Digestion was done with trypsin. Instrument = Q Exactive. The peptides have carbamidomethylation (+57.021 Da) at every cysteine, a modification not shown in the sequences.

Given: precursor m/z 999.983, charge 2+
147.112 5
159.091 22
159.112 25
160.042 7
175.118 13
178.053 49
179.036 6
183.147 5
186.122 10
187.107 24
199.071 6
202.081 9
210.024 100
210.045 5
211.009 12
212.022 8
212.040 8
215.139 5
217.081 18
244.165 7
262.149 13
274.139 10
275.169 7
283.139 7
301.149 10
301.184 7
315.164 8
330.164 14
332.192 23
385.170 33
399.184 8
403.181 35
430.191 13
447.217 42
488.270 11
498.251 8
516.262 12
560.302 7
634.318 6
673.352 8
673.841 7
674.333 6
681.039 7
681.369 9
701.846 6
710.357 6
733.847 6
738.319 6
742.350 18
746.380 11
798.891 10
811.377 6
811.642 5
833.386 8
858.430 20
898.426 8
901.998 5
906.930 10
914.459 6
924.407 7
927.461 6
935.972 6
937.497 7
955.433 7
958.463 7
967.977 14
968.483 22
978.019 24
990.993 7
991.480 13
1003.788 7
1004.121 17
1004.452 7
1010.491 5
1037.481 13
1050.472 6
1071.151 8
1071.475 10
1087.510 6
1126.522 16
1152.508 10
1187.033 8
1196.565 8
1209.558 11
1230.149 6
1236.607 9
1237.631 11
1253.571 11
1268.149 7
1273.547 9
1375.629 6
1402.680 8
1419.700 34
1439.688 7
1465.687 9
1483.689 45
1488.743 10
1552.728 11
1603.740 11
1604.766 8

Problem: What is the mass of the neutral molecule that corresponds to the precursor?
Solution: 1997.951 Da; that is (m/z − 1.00728) times 2.

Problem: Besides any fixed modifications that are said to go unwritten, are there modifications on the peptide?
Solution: Yes, modified as follows: oxidation on M8.

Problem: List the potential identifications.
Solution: SVSELPIM(ox)HQDWLNGKE (confidence 99%)

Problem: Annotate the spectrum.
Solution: 159.091 (W immonium), 159.112 (a2), 187.107 (b2), 274.139 (b3), 315.164 (y3-H2O), 330.164 (internal SEL), 385.170 (b4-H2O), 403.181 (b4), 430.191 (y4-NH3), 447.217 (y4), 488.270 (a5), 498.251 (b5-H2O), 516.262 (b5), 560.302 (y5), 733.847 (y12-NH3++), 738.319 (internal PIM(ox)HQD), 742.350 (y12++), 746.380 (y6), 798.891 (y13++), 898.426 (y15-NH3++), 906.930 (y15++), 967.977 (parent-CH4SO++), 968.483 (parent-CH4SO++ iso1), 1010.491 (b9), 1126.522 (y9), 1209.558 (y10-CH4SO), 1253.571 (b11), 1273.547 (y10), 1419.700 (y12-CH4SO), 1465.687 (y12-H2O), 1483.689 (y12), 1488.743 (b13-CH4SO), 1552.728 (b13)